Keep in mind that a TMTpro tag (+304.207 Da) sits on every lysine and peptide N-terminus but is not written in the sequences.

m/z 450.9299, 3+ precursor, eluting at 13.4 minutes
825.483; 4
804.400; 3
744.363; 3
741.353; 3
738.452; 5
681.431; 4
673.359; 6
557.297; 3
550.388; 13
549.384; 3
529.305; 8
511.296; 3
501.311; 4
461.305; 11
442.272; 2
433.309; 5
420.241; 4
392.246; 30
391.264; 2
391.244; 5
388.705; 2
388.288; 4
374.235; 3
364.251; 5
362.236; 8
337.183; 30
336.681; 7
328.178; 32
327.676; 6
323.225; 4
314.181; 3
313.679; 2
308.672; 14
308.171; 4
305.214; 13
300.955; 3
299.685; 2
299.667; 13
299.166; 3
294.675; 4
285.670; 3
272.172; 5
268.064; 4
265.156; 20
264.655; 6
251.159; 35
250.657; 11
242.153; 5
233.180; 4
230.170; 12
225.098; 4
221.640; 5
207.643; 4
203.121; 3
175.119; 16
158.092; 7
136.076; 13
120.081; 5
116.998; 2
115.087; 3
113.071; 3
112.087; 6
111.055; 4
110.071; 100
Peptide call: GVHGNMK
Confidence in the match: very low, 30%
Lower-ranked matches: none in contention
Labelled peaks:
  362.236 b1+
  461.305 b2+
  299.685 b3++
  433.309 a2+
  110.071 H immonium
  305.214 cleaved tag

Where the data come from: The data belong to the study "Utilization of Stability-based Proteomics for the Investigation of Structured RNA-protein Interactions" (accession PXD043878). Origin (species): Homo sapiens. Sample conditions: strain: LNCaP; material: nuclear lysate. Cleaved with trypsin. Fragmentation: HCD; instrument: Orbitrap Exploris 480.